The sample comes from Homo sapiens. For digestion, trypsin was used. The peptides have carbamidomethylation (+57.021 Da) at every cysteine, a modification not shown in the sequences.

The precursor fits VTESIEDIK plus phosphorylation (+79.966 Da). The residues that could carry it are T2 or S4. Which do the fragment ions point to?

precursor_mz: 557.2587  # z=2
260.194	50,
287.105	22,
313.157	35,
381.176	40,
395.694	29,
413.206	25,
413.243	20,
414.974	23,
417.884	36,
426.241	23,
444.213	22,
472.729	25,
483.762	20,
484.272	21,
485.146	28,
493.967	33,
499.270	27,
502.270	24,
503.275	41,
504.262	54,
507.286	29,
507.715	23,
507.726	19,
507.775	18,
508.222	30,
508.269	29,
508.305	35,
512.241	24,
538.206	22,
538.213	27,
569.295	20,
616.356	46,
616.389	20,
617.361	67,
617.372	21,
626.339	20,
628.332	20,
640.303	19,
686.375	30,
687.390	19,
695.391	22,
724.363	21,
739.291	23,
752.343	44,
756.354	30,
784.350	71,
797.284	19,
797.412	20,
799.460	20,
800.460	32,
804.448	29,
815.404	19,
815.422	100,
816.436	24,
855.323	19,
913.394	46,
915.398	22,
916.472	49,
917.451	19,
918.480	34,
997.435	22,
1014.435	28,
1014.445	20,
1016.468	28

S4 accounts for y6 at 784.350 and y7 at 913.394, which T2 cannot do. The modification resides on S4; written in full, VTES[+79.9663]IEDIK.

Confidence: near certain
Assigned peaks: y2 +IK at 260.194 | y4 +ED at 504.262 | y5 +I at 617.361 | y6 +S[+79.9663] at 784.350 | y7 +E at 913.394 | y8 +T at 1014.435 | y8++ at 507.726 | b6 at 739.291 | y6-H3PO4 at 686.375 | y7-H3PO4 at 815.422 | y8-H3PO4 at 916.472 | b7-H3PO4 at 756.354 | precursor-H3PO4++ at 508.269